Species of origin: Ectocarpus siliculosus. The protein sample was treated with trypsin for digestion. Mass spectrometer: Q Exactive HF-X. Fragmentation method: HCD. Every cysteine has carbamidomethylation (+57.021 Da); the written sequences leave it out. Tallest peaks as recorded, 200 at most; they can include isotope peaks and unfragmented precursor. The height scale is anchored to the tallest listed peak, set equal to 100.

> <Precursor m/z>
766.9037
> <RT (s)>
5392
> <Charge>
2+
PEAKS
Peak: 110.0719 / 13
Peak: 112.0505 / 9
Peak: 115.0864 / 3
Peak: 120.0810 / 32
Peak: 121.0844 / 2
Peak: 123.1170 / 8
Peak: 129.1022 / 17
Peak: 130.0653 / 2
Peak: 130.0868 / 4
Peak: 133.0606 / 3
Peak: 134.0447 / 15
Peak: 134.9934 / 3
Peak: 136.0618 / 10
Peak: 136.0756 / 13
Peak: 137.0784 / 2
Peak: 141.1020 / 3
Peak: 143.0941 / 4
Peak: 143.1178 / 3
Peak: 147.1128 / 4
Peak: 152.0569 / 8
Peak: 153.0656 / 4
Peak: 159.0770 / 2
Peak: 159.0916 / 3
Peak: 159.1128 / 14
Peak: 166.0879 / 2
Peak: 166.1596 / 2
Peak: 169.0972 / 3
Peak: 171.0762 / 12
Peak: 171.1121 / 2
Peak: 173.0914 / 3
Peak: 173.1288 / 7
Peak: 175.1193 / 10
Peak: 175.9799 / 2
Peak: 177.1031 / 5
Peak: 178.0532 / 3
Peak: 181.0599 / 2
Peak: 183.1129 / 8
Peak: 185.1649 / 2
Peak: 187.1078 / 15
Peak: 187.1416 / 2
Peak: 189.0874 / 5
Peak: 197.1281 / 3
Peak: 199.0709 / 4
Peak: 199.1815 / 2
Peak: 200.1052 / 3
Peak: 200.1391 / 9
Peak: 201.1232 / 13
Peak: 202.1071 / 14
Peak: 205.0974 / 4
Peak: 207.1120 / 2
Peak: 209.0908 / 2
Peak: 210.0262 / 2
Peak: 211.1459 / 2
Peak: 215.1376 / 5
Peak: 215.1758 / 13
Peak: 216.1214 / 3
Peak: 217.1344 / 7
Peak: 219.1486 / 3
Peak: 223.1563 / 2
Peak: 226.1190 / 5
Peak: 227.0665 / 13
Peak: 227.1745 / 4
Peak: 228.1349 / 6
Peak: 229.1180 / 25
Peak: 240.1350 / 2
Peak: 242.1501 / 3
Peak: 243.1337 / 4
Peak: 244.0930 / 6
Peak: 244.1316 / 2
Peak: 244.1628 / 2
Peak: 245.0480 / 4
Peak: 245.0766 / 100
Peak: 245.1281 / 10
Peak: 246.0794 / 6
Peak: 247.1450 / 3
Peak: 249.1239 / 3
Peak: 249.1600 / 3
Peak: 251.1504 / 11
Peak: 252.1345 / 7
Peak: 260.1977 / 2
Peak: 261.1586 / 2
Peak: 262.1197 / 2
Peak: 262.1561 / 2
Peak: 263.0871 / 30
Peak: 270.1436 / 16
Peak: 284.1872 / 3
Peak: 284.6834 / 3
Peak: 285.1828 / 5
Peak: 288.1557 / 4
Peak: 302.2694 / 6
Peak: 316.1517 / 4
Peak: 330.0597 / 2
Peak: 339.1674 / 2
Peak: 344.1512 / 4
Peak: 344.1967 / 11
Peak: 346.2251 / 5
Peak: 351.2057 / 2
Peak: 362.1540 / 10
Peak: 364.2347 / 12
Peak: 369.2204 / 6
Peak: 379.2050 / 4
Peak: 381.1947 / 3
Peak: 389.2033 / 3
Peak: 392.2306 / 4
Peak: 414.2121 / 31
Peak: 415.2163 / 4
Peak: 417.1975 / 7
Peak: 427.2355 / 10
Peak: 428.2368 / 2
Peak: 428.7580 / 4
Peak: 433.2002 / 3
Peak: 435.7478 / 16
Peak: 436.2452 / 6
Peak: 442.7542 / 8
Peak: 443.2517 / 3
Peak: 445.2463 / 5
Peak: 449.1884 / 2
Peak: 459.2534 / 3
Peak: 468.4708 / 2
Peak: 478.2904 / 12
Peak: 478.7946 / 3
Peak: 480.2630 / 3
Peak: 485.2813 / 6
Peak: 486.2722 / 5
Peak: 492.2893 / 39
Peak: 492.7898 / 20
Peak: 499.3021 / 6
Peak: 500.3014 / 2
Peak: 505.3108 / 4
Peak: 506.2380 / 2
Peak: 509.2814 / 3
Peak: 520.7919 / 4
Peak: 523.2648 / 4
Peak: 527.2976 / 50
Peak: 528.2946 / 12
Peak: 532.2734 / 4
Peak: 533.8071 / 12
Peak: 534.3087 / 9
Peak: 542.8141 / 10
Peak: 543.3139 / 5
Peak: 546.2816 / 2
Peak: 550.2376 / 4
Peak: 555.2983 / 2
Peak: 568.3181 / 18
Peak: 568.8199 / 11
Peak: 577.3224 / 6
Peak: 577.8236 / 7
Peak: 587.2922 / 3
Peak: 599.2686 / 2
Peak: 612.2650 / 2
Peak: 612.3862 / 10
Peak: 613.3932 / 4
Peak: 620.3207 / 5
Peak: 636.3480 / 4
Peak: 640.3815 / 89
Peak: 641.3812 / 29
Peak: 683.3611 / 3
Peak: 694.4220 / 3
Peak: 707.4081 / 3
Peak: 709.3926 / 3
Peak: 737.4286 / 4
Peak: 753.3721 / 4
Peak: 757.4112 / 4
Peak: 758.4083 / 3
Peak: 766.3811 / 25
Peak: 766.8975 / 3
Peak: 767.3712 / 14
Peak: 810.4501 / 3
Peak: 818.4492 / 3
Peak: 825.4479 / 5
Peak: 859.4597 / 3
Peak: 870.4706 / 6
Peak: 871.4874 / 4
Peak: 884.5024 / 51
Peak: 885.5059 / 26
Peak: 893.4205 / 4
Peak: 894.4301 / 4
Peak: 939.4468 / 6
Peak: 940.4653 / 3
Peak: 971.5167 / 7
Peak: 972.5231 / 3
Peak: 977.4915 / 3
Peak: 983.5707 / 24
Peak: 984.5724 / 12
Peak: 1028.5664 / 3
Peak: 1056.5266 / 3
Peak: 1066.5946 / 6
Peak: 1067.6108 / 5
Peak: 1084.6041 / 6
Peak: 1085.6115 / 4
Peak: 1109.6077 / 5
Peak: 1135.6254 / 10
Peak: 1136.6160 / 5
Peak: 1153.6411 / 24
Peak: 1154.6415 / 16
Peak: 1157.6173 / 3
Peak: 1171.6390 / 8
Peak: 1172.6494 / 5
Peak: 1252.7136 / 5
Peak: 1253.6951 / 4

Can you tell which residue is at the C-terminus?
Asparagine, i.e. N.

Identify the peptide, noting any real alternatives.
  YLHLLPFVTSVEN[+0.9840] (very high)

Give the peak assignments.
mz,ion
110.0719,imm(H)
120.0810,imm(F)
121.0844,imm(F) isotope
134.0447,y_1
136.0756,imm(Y)
137.0784,imm(Y) isotope
159.1128,internal SV-CO
169.0972,internal SV-H2O
171.0762,internal TS-H2O
173.1288,internal VT-CO
183.1129,internal VT-H2O
187.1078,internal SV
189.0874,internal TS
199.1815,internal LL-CO
201.1232,internal VT
211.1459,internal LP
217.1344,internal PF-CO
219.1486,internal FV-CO
223.1563,internal LH-CO
227.1745,internal LL
229.1180,internal VE
245.0766,y_2-H2O
245.1281,internal PF
246.0794,y_2-H2O isotope
247.1450,internal FV
249.1600,a_2
251.1504,internal LH
263.0871,y_2
270.1436,internal VTS-H2O
288.1557,internal VTS
316.1517,internal SVE
344.1967,internal PFV
362.1540,y_3
364.2347,internal LHL
369.2204,b_6 2+
414.2121,b_3
415.2163,b_3 isotope
417.1975,internal TSVE
442.7542,b_7 2+
443.2517,b_7 2+ isotope
445.2463,internal PFVT
449.1884,y_4
492.2893,b_8 2+
492.7898,b_8 2+ isotope
499.3021,a_4
500.3014,a_4 isotope
509.2814,b_4-H2O
527.2976,b_4
532.2734,internal PFVTS
533.8071,b_9-H2O 2+
534.3087,b_9-H2O 2+ isotope
542.8141,b_9 2+
543.3139,b_9 2+ isotope
550.2376,y_5
577.3224,b_10-H2O 2+
577.8236,b_10-H2O 2+ isotope
612.3862,a_5
613.3932,a_5 isotope
620.3207,y_11-NH3 2+
640.3815,b_5
641.3812,b_5 isotope
737.4286,b_6
766.8975,precursor 2+
884.5024,b_7
885.5059,b_7 isotope
893.4205,y_8
894.4301,y_8 isotope
983.5707,b_8
984.5724,b_8 isotope
1153.6411,b_10-H2O
1154.6415,b_10-H2O isotope
1171.6390,b_10
1172.6494,b_10 isotope
1252.7136,b_11-H2O

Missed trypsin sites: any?
No, none.

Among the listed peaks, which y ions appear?
y1, y2, y3, y4, y5 and y8.